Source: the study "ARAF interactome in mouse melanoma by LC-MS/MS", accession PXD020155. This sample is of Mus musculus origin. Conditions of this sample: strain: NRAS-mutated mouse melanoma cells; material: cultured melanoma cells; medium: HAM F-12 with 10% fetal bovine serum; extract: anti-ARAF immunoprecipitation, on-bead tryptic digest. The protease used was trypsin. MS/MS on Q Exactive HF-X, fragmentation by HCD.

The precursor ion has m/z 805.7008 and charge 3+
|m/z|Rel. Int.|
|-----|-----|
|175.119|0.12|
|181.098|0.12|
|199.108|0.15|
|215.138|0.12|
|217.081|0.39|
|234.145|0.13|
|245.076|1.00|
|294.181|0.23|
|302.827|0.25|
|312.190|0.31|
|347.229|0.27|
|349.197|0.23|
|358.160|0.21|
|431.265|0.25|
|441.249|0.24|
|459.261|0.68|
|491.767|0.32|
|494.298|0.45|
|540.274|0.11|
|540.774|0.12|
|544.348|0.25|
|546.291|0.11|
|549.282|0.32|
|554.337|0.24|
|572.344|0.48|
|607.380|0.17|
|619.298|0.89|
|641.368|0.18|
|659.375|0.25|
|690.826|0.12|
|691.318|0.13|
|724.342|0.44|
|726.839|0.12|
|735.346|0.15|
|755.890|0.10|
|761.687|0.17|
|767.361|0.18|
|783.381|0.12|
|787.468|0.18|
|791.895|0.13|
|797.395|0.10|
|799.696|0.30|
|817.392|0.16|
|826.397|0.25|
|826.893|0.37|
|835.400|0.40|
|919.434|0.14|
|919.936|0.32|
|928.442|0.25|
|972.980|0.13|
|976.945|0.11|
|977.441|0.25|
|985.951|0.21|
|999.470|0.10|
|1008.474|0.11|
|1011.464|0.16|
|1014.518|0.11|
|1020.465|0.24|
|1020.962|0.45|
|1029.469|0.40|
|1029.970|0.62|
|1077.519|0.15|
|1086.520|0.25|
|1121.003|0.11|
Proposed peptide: DELSDWSLAGEDDRETRHQR
Match probability: 0.99
Other candidates: none
Modified residues: none | Elemental formula: C98H151N33O39 | Monoisotopic mass: 2414.0847 Da | Precursor error: -1.7 ppm | Share of listed intensity explained: 54% | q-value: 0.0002 | Protein: RNA-binding protein FXR1 (Fxr1, Q61584) | Precursor neutral mass: 2414.081 Da | Residues whose order the peaks leave open: A9-D12, R14-E15, T16-Q19
Identified fragments: y1 175.119 | a2 217.081 | b2 245.076 | y5++ 349.197 | b3 358.160 | y7++ 491.767 | y8-H2O++ 540.274 | y8-NH3++ 540.774 | y8++ 549.282 | y11-H2O++ 690.826 | y11-NH3++ 691.318 | y18+++ 724.342 | y12-NH3++ 726.839 | y12++ 735.346 | y19+++ 767.361 | y13-NH3++ 783.381 | y13++ 791.895 | p-H2O+++ 799.696 | y14-H2O++ 826.397 | y14-NH3++ 826.893 | y14++ 835.400 | y15-H2O++ 919.434 | y15-NH3++ 919.936 | y15++ 928.442 | y16-H2O++ 976.945 | y16-NH3++ 977.441 | y16++ 985.951 | y17-H2O++ 1020.465 | y17-NH3++ 1020.962 | y17++ 1029.469 | y17++ M+1 1029.970 | y18-NH3++ 1077.519 | b19++ 1121.003